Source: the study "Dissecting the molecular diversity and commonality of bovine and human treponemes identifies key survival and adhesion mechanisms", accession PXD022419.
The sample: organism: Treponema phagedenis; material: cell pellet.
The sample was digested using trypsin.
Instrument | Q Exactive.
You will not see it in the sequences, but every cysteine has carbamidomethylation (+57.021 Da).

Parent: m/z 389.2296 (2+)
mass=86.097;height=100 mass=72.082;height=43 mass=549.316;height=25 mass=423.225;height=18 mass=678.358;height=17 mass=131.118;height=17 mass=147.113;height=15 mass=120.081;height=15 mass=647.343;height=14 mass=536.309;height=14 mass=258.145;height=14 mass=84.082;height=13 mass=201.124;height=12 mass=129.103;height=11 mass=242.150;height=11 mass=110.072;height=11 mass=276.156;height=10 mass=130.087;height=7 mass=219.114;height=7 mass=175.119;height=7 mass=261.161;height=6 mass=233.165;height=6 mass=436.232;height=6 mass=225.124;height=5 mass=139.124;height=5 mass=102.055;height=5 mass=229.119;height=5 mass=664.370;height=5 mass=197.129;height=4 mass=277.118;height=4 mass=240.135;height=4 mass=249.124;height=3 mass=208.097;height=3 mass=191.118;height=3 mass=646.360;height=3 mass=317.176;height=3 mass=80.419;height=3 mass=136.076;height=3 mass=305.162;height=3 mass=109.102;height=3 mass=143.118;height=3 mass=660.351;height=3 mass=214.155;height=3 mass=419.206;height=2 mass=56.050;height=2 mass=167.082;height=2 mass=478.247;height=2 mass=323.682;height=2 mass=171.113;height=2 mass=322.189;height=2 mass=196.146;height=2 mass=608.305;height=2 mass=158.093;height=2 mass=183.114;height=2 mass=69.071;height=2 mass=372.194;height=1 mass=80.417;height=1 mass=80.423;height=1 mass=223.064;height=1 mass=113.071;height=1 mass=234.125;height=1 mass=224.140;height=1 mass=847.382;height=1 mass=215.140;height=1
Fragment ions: 147.113 -> y1 +K, 276.156 -> y2 +E, 423.225 -> y3 +F, 536.309 -> y4 +L, 242.150 -> b3 +AGL, 129.103 -> y1-18, 130.087 -> y1-17, 258.145 -> y2-18, 224.140 -> b3-18, 214.155 -> a3, 143.118 -> internal GL-28, 171.113 -> internal GL, 233.165 -> internal LF-28, 249.124 -> internal FE-28, 261.161 -> internal LF, 277.118 -> internal FE, 84.082 -> imm K-17, 86.097 -> imm L/I, 102.055 -> imm E, 120.081 -> imm F
Best match: AGLLFEK, probability 65%; alternatively LAGFIEK, probability 25%
The evidence is split between these peptides.
Neutral mass: 776.445 Da